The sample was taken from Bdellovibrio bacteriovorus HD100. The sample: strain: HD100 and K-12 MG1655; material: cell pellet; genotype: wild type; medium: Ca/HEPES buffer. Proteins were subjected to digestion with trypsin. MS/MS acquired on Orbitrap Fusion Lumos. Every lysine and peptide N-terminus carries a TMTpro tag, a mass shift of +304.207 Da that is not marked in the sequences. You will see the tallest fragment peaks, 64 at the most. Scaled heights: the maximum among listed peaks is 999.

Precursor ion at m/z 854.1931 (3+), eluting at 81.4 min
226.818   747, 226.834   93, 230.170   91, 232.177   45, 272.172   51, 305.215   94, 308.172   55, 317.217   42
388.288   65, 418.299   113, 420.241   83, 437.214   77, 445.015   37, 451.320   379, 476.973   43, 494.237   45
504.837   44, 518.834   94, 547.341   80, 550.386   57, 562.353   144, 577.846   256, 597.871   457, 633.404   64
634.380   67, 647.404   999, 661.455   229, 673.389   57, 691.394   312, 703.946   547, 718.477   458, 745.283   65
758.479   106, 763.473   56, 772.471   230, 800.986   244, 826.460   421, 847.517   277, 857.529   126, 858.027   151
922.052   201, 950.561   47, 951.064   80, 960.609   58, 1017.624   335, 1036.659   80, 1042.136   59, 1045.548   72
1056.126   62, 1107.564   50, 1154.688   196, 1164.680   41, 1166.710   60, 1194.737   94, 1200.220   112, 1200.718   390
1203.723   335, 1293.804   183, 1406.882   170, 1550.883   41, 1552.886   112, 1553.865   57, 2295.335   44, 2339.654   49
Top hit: DKAISAVIHGLEGPIK (prob. 0.99)
Elemental formula: C98[13C]21H201N23[15N]6O31; Calculated monoisotopic mass: 2559.5570 Da; Mass error: +0.2 ppm; Cleavages seen: 12 of 15; Observed mass: 2559.557 Da
Fragment matches:
- intact tag, 305.215
- IHG internal, 308.172
- b1, 420.241
- HGLE internal, 437.214
- y1, 451.320
- b4^2+, 518.834
- b5^2+, 562.353
- y8^2+, 577.846
- b6^2+, 597.871
- y9^2+, 634.380
- b7^2+, 647.404
- y3, 661.455
- b8^2+, 703.946
- y4, 718.477
- b9-H2O^2+, 763.473
- b9^2+, 772.471
- b10^2+, 800.986
- y5, 847.517
- b11^2+, 857.529
- b11^2+ iso1, 858.027
- b12^2+, 922.052
- b13^2+, 950.561
- b13^2+ iso1, 951.064
- y6, 960.609
- y7, 1017.624
- b4, 1036.659
- y8, 1154.688
- b6, 1194.737
- b7, 1293.804
- b8, 1406.882